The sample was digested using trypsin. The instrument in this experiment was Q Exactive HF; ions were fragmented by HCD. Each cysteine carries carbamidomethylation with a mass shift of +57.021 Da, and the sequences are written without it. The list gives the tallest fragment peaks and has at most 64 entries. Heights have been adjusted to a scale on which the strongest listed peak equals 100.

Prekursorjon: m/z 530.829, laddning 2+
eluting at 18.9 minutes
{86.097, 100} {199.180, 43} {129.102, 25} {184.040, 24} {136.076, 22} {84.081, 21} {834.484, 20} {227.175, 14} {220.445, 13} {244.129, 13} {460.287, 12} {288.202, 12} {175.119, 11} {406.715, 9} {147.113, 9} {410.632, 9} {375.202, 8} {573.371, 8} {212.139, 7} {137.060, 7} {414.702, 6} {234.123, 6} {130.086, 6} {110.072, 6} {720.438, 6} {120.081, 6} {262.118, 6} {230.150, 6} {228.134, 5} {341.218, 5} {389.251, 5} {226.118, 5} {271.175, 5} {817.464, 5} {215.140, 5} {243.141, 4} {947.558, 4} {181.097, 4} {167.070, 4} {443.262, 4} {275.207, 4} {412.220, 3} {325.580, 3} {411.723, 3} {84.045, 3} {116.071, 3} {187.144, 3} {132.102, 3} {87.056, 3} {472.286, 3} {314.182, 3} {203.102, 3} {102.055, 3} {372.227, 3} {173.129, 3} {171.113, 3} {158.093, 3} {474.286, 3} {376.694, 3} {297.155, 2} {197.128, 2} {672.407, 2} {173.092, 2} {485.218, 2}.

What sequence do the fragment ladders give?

Since the precursor at m/z 530.829 has charge 2+, its neutral mass is 1059.643 Da.

The y ions, taken from the C-terminus, build up from water plus a proton (19.018):
y1 147.113: +128.095 = K
y2 275.207: +128.094 = K
y3 389.251: +114.044 = N
y4 460.287: +71.036 = A
y5 573.371: +113.084 = L/I
y6 720.438: +147.067 = F
y7 834.484: +114.046 = N
y8 947.558: +113.074 = L/I
How far from the last y ion to MH+? 113.09 = L/I

In the b series, reading runs from the N-terminus and begins at a proton (1.007):
b2 227.175: +226.168 = maybe L/I + L/I
b3 341.218: +114.043 = N
b? 672.407: +331.189 = an unresolved gap
From the last b ion up to MH+ less water: 370.23 = an unresolved gap

The matched peptide is IINFIANKK, calculated mass 1059.644 Da. Caveat: nothing in these steps tells L from I.

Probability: 0.99
Interpreted peaks:
- imm(K-NH3), 84.081
- imm(L/I), 86.097
- imm(N), 87.056
- imm(F), 120.081
- y(1)-H2O, 129.102
- y(1)-NH3, 130.086
- y(1), 147.113
- a(2), 199.180
- b(2), 227.175
- internal-IN, 228.134
- internal-NF-CO, 234.123
- internal-NF, 262.118
- y(2), 275.207
- internal-ANK, 314.182
- b(3), 341.218
- y(3)-NH3, 372.227
- internal-INF, 375.202
- y(3), 389.251
- y(4)-NH3, 443.262
- y(4), 460.287
- y(8)²⁺, 474.286
- y(5), 573.371
- b(6), 672.407
- y(6), 720.438
- y(7), 834.484
- y(8), 947.558